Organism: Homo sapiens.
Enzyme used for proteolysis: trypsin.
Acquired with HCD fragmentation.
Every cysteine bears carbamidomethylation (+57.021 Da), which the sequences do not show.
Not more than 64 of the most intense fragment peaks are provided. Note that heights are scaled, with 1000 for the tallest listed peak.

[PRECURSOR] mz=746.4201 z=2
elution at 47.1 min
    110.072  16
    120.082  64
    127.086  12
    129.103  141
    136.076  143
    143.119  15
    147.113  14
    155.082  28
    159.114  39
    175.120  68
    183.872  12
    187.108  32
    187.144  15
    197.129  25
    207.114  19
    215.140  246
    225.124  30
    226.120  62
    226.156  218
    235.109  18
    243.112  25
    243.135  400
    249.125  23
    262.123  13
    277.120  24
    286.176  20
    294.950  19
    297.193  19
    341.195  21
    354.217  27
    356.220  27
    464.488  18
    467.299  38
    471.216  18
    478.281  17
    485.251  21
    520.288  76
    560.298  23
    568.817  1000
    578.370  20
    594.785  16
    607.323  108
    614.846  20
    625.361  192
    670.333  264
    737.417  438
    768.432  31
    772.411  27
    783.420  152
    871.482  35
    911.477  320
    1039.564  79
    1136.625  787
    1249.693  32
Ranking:
1. ELLPKQLGQYFR [high, 99%]
Modified residues: none
Calculated monoisotopic mass: 1490.8245 Da
Error: +0.7 ppm
Cleavages seen: 8 of 11
Source protein: Carbonic anhydrase 14 (CA14, Q9ULX7)
Precursor neutral mass: 1490.826 Da
Residues whose order the peaks leave open: E1-L2, G8-Q9, Y10-F11
Interpreted peaks:
    110.072  16 "none"
    120.082  64 "imm F"
    127.086  12 "none"
    129.103  141 "none"
    136.076  143 "imm Y"
    143.119  15 "none"
    147.113  14 "none"
    155.082  28 "none"
    159.114  39 "none"
    175.120  68 "y1"
    183.872  12 "none"
    187.108  32 "none"
    187.144  15 "none"
    197.129  25 "none"
    207.114  19 "none"
    215.140  246 "a2"
    225.124  30 "b2-H2O"
    226.120  62 "none"
    226.156  218 "internal-PK"
    235.109  18 "none"
    243.112  25 "none"
    243.135  400 "b2"
    249.125  23 "none"
    262.123  13 "none"
    277.120  24 "none"
    286.176  20 "none"
    294.950  19 "none"
    297.193  19 "none"
    341.195  21 "none"
    354.217  27 "internal-PKQ"
    356.220  27 "b3"
    464.488  18 "none"
    467.299  38 "internal-LPKQ"
    471.216  18 "none"
    478.281  17 "none"
    485.251  21 "y3"
    520.288  76 "y8 2+"
    560.298  23 "y9-NH3 2+"
    568.817  1000 "y9 2+"
    578.370  20 "none"
    594.785  16 "none"
    607.323  108 "none"
    614.846  20 "none"
    625.361  192 "y10 2+"
    670.333  264 "y5"
    737.417  438 "precursor-H2O 2+"
    768.432  31 "none"
    772.411  27 "none"
    783.420  152 "y6"
    871.482  35 "none"
    911.477  320 "y7"
    1039.564  79 "y8"
    1136.625  787 "y9"
    1249.693  32 "none"